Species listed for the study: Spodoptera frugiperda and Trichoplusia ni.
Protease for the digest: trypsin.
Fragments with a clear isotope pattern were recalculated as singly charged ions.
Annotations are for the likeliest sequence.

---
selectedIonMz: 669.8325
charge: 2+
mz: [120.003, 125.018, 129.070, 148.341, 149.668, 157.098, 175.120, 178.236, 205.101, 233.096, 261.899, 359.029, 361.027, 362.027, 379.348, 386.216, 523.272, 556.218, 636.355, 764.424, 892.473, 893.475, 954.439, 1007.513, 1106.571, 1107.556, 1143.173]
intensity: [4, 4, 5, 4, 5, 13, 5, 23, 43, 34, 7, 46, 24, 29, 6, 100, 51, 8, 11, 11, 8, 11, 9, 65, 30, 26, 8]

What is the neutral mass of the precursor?
1337.650 Da, obtained as 2 × (m/z − 1.00728).

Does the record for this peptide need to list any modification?
Negative.

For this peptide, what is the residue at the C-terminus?
It is arginine (R).

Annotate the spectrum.
y1 175.120; y3 386.216; y4 523.272; y5 636.355; y6 764.424; y7 892.473; y8 1007.513; y9 1106.571; b2 233.096; a2 205.101

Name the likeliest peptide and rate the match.
#1 TMVDQQLHPNR	very high, 99%